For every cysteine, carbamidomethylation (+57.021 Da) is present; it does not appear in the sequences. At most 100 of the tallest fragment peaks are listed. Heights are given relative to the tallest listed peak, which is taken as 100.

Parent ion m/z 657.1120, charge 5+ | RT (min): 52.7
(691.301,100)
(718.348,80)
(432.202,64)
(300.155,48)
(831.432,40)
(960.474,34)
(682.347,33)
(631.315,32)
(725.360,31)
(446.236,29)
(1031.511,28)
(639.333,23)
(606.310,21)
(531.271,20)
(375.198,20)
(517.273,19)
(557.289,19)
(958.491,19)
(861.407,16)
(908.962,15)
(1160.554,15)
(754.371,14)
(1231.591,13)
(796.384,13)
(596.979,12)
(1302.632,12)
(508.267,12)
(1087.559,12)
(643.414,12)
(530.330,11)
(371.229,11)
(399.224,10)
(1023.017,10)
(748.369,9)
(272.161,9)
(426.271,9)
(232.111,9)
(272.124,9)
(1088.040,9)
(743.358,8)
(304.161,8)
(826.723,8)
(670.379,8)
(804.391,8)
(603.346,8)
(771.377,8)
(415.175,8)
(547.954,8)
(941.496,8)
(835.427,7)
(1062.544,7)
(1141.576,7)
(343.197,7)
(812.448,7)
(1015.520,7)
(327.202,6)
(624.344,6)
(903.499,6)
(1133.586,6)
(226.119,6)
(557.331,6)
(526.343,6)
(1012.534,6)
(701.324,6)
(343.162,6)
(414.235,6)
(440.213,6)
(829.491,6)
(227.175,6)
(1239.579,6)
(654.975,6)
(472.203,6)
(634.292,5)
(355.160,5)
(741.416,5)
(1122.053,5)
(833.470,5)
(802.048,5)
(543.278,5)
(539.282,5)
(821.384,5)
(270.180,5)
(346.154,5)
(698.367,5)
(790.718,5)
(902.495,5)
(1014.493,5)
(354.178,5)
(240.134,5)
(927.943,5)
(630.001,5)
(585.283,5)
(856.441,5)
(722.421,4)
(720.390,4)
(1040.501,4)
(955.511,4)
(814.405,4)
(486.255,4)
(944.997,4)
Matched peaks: y3 (432.202); y4 (531.271); y5 (691.301); y5++ (346.154); y6 (804.391); y7 (861.407); b10++ (624.344); b12+++ (508.267); b13++ (835.427); b13+++ (557.289); b14++ (908.962); b14+++ (606.310); b15++ (958.491); b15+++ (639.333); b16++ (1023.017); b16+++ (682.347); b17+++ (725.360); b18+++ (754.371); b20++ (1239.579); b20+++ (826.723); y3-NH3 (415.175); b6-H2O (722.421); b18-H2O++ (1122.053)
ID: RDLLEIVRDHM[Oxidation]QFFVEESCGICVPCR [0.99]
Mods: oxidation on M11
Chemical formula: C139H221N41O43S4
Calculated monoisotopic mass: 3280.5250 Da
Mass error: -0.4 ppm
Bonds covered: 13 of 25
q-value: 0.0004
Protein match: NAD-reducing hydrogenase HoxS subunit alpha (hoxF, P22317)
Protein's organism: Cupriavidus necator
Observed mass: 3280.524 Da
Order not fixed by the main ion series: R1-H10, M11-Q12, P24-R26
Likely co-fragmented peptide: GELVSAIAAEAELSNAAAER [z=3] - b3 (300.155); y2 (304.161); y3 (375.198); b4 (399.224); y4 (446.236); b5 (486.255); y5 (517.273); y6 (631.315); b7 (670.379); y7 (718.348); b8 (741.416); b9 (812.448); y8 (831.432); b10 (941.496); y9 (960.474); b11 (1012.534); y10 (1031.511); b12 (1141.576); y11 (1160.554); y12 (1231.591); y13 (1302.632)

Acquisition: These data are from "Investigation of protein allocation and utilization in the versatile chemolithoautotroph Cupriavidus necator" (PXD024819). Taxon: Cupriavidus necator H16. Recorded for this sample: strain: H16 (DSM 428); genome: GCA_000009285.2; material: whole cells; setting: chemostat steady state; medium: minimal medium, ammonium limitation (fructose carbon source); dilution rate: 0.20 per hour. Proteolysis: trypsin. Note that the data were acquired on Q Exactive HF with HCD fragmentation.